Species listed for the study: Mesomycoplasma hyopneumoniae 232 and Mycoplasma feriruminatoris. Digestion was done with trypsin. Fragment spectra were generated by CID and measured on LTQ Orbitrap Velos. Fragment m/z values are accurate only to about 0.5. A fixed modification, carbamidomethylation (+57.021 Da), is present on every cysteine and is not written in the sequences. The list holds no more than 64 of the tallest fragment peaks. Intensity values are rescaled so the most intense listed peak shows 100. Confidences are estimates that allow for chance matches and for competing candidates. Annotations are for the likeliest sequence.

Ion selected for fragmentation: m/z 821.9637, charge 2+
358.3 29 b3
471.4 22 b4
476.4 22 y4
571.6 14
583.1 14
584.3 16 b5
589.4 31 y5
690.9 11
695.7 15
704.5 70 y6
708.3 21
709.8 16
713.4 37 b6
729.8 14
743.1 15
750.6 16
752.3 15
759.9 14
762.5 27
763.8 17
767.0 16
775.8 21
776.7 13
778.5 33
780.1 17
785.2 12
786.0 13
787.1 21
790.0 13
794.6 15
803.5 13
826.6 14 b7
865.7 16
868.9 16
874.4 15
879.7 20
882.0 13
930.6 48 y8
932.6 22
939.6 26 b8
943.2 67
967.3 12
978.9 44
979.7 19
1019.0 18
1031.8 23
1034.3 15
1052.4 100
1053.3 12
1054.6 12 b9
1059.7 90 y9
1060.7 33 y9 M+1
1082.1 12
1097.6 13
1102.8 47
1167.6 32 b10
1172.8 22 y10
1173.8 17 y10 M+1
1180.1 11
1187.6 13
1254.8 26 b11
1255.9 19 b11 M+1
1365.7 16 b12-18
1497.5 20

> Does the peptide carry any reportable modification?
Negative.

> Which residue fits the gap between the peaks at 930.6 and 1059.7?
Observed 129.1, residue mass 129.0, matched to glutamate (E).

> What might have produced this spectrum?
#1 IDELIELIDLSELK - very strong, 99%

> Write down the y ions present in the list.
y4, y5, y6, y8, y9 and y10.

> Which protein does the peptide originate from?
Multidrug resistance protein homolog (pr2, Q5ZZM1, Mesomycoplasma hyopneumoniae), residues 429 to 442.

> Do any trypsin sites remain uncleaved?
No.